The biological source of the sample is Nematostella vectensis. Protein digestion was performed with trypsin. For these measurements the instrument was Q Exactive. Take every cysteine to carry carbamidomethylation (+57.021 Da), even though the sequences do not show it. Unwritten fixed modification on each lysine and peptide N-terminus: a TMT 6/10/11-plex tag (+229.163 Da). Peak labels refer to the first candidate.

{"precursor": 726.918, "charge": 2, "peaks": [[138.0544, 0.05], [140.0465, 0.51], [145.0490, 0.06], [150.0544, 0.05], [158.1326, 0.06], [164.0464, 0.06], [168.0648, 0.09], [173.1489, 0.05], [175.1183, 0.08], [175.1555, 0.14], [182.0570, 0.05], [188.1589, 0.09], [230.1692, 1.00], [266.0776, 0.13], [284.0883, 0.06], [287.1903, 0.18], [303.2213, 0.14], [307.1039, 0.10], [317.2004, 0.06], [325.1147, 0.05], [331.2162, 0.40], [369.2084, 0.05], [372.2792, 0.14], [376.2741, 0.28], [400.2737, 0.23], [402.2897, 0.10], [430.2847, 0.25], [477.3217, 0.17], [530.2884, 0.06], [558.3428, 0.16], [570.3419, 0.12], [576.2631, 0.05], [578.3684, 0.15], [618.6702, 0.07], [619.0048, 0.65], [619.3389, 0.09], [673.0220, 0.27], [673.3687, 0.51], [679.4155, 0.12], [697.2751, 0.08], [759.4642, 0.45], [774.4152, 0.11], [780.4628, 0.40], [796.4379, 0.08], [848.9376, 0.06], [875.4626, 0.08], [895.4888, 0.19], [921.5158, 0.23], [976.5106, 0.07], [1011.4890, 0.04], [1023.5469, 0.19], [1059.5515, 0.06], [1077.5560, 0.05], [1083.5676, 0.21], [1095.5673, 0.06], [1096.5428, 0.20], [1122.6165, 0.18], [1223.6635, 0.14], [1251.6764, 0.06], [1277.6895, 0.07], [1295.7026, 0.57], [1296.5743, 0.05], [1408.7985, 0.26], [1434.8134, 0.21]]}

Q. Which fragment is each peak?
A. 376.27 is y1+, 477.32 is y2+, 578.37 is y3+, 679.42 is y4+, 780.46 is y5+, 895.49 is y6+, 1023.55 is y7+, 1122.62 is y8+, 331.22 is b1+, 430.28 is b2+, 558.34 is b3+, 673.37 is b4+, 774.42 is b5+, 875.46 is b6+, 976.51 is b7+, 1077.56 is b8+, 1059.55 is b8-H2O+, 303.22 is a1+, 402.29 is a2+, 230.17 is whole tag

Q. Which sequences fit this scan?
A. TVQDTTTTK - 0.99